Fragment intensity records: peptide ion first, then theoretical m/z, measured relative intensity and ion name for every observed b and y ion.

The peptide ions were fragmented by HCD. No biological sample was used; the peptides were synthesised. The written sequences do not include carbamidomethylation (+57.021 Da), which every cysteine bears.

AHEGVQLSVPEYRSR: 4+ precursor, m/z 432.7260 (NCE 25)
209.103 0.050 [b2]
269.808 0.040 [y6³⁺]
291.161 0.090 [y4²⁺]
311.651 0.110 [b6²⁺]
338.146 0.020 [b3]
368.193 0.020 [b7²⁺]
395.167 0.100 [b4]
404.209 0.810 [y6²⁺]
411.709 0.020 [b8²⁺]
453.743 0.190 [y7²⁺]
494.236 0.320 [b5]
497.259 1.000 [y8²⁺]
553.801 0.760 [y9²⁺]
617.831 0.040 [y10²⁺]
622.294 0.270 [b6]
735.378 0.020 [b7]
807.411 0.040 [y6]
822.410 0.020 [b8]

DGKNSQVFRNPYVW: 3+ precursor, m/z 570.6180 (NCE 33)
205.097 1.000 [y1]
301.151 0.050 [b3]
304.166 0.250 [y2]
315.646 0.030 [b6²⁺]
365.180 0.010 [b7²⁺]
415.194 0.050 [b4]
502.226 0.030 [b5]
516.765 0.060 [b9²⁺]
564.282 0.010 [y4]
573.786 0.690 [b10²⁺]
622.313 0.190 [b11²⁺]
630.284 0.060 [b6]
678.325 0.040 [y5]
703.844 0.200 [b12²⁺]
729.353 0.030 [b7]
753.378 0.070 [b13²⁺]
981.494 0.020 [y7]
1032.522 0.020 [b9]
1146.565 0.030 [b10]

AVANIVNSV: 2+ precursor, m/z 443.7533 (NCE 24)
118.086 0.893 [y1]
171.113 0.946 [b2]
205.118 1.000 [y2]
242.150 0.161 [b3]
319.161 0.375 [y3]
356.193 0.286 [b4]
418.230 0.286 [y4]
469.277 0.679 [b5]
568.345 0.268 [b6]
682.388 0.268 [b7]
716.394 0.179 [y7]
769.420 0.375 [b8]

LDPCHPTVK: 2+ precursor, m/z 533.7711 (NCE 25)
147.113 0.020 [y1]
229.118 0.090 [b2]
419.716 1.000 [y7²⁺]
444.282 0.040 [y4]
477.229 0.100 [y8²⁺]
581.341 0.030 [y5]
623.261 0.020 [b5]
741.371 0.020 [y6]
838.424 0.180 [y7]
953.451 0.010 [y8]

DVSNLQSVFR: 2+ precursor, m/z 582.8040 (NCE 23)
175.119 0.080 [y1]
215.103 0.460 [b2]
302.135 0.120 [b3]
322.187 0.200 [y2]
375.219 0.020 [y6²⁺]
416.178 0.090 [b4]
421.256 0.080 [y3]
432.240 0.020 [y7²⁺]
475.756 0.420 [y8²⁺]
508.288 0.430 [y4]
525.291 0.030 [y9²⁺]
529.262 0.260 [b5]
636.346 0.660 [y5]
657.320 0.070 [b6]
744.352 0.020 [b7]
749.430 0.290 [y6]
843.421 0.020 [b8]
863.473 0.240 [y7]
950.505 1.000 [y8]
990.489 0.020 [b9]

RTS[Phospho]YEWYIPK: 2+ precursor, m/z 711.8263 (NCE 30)
147.113 0.070 [y1]
244.166 1.000 [y2]
258.156 0.020 [b2]
357.250 0.050 [y3]
452.173 0.010 [b6²⁺]
520.313 0.010 [y4]
706.392 0.030 [y5]
717.260 0.060 [b5]
903.340 0.130 [b6]
998.498 0.030 [y7]
1066.403 0.260 [b7]
1179.487 0.430 [b8]

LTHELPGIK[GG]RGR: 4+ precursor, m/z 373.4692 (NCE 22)
215.139 0.010 [b2]
241.124 0.020 [b4²⁺]
297.666 0.030 [b5²⁺]
299.851 0.330 [y7³⁺]
315.693 0.020 [y4²⁺]
352.198 0.030 [b3]
372.235 0.040 [y5²⁺]
400.746 0.260 [y6²⁺]
426.246 0.130 [y10³⁺]
449.272 1.000 [y7²⁺]
459.928 0.470 [y11³⁺]
481.241 0.170 [b4]
505.815 0.030 [y8²⁺]
570.336 0.090 [y9²⁺]
594.325 0.060 [b5]

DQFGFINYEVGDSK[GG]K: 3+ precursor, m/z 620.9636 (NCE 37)
147.113 0.050 [y1]
244.093 0.700 [b2]
296.158 0.020 [y4²⁺]
374.203 0.010 [y6²⁺]
389.251 0.260 [y2]
391.161 0.070 [b3]
448.183 0.130 [b4]
476.283 0.480 [y3]
591.310 0.260 [y4]
595.251 0.180 [b5]
648.331 1.000 [y5]
708.335 0.060 [b6]
747.400 0.640 [y6]
822.378 0.040 [b7]
876.442 0.240 [y7]
985.441 0.030 [b8]
1039.505 0.160 [y8]
1153.548 0.130 [y9]
1266.632 0.020 [y10]

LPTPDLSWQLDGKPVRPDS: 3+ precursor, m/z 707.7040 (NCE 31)
211.144 0.470 [b2]
312.192 0.320 [b3]
318.130 0.060 [y3]
335.680 0.100 [y6²⁺]
399.727 0.020 [y7²⁺]
428.238 0.090 [y8²⁺]
474.231 0.070 [y4]
485.751 0.040 [y9²⁺]
524.271 0.060 [b5]
542.293 0.060 [y10²⁺]
573.299 0.020 [y5]
606.323 0.040 [y11²⁺]
637.356 0.030 [b6]
670.352 1.000 [y6]
699.362 0.080 [y12²⁺]
724.388 0.040 [b7]
742.878 0.130 [y13²⁺]
798.447 0.020 [y7]
799.420 0.150 [y14²⁺]
855.468 0.170 [y8]
856.934 0.100 [y15²⁺]
905.460 0.740 [y16²⁺]
910.467 0.020 [b8]
955.984 0.190 [y17²⁺]
970.495 0.140 [y9]
1004.510 0.050 [y18²⁺]
1038.526 0.030 [b9]
1083.579 0.090 [y10]
1211.638 0.040 [y11]
1266.636 0.020 [b11]
1397.717 0.020 [y12]
1484.749 0.020 [y13]

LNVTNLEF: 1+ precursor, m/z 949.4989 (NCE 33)
166.086 0.330 [y1]
228.134 1.000 [b2]
327.203 0.250 [b3]
428.250 0.260 [b4]
542.293 0.210 [b5]
655.377 0.260 [b6]
784.420 0.230 [b7]